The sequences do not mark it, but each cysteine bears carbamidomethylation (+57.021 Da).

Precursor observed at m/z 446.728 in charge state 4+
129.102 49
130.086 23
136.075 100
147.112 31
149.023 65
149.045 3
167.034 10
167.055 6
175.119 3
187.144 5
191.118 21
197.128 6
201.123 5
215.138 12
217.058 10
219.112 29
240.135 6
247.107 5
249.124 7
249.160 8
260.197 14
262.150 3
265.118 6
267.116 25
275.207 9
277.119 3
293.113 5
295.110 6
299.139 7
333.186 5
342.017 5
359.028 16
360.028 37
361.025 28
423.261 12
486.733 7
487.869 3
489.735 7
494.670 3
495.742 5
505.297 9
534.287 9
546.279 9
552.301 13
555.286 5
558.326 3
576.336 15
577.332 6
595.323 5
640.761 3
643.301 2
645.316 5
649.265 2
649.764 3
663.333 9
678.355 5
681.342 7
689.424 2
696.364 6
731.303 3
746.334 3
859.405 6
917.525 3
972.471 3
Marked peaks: 147.112: y1, 260.197: y2, 423.261: y3, 552.301: y4, 681.342: y5, 295.110: b2, 495.742: b8²⁺, 129.102: y1-H2O, 130.086: y1-NH3, 534.287: y4-H2O, 663.333: y5-H2O, 643.301: b5-H2O, 486.733: b8-H2O²⁺, 267.116: a2, 136.075: immonium Y
Proposed peptides:
1. YMTKHDLTLEEYLK [99%]
Bond coverage: 7 of 13 | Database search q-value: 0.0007 | Neutral mass: 1782.883 Da | Residues whose order the peaks leave open: Y1-M2, T3-T8

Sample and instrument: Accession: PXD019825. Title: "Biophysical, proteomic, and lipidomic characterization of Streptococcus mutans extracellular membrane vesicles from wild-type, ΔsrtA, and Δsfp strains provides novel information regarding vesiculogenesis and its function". The sample originates from Streptococcus mutans serotype C. Sample conditions: material: cytoplasmic membrane; medium: Terleckyj defined medium; genotype: srtA deletion. Proteolysis: trypsin. The measurements were made on Q Exactive HF.